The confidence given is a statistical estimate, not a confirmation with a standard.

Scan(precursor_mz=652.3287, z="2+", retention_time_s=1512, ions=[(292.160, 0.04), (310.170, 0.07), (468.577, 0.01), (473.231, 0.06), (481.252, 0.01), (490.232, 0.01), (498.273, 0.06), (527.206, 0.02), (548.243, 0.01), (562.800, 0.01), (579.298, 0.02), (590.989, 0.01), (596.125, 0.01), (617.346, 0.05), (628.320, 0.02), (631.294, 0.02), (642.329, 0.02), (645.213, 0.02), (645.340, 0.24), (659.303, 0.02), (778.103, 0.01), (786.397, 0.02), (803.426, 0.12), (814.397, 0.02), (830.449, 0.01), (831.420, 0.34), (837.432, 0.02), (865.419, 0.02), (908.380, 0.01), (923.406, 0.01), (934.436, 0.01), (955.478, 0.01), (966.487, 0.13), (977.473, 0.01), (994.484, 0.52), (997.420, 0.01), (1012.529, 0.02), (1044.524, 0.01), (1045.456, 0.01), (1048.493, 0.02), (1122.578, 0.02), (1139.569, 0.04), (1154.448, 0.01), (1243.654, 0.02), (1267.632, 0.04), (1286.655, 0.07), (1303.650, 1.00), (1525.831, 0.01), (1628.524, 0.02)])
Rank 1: RVNQFWYKY 99%
PTMs: none; Chemical formula: C64H86N16O14; Monoisotopic mass: 1302.6509 Da; Matched intensity: 83%; Bonds covered: 7 of 8; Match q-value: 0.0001; Source protein: Crooked neck-like protein 1 (CRNKL1, Q9BZJ0); Protein's organism: Homo sapiens; Precursor neutral mass: 1302.643 Da; Order not fixed by the main ion series: R1-V2
Ion assignments: y2-H2O 292.16, y2 310.17, y3 473.23, b4-NH3 481.25, b4 498.27, a5 617.35, b5-NH3 628.32, b5 645.34, y4 659.30, a6 803.43, b6-NH3 814.40, b6 831.42, y6 934.44, a7 966.49, b7-NH3 977.47, b7 994.48, y7 1048.49, b8 1122.58, precursor 1303.65

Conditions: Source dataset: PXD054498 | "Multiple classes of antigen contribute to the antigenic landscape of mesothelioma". The sample is from Homo sapiens. Recorded for this sample: material: pleural effusion cells; clinical group: epithelioid malignant pleural mesothelioma; extract: HLA class I peptides (W6/32 immunoprecipitation). Digestion protocol: none (no protease). The experiment used Bruker Daltonics timsTOF series as its mass spectrometer.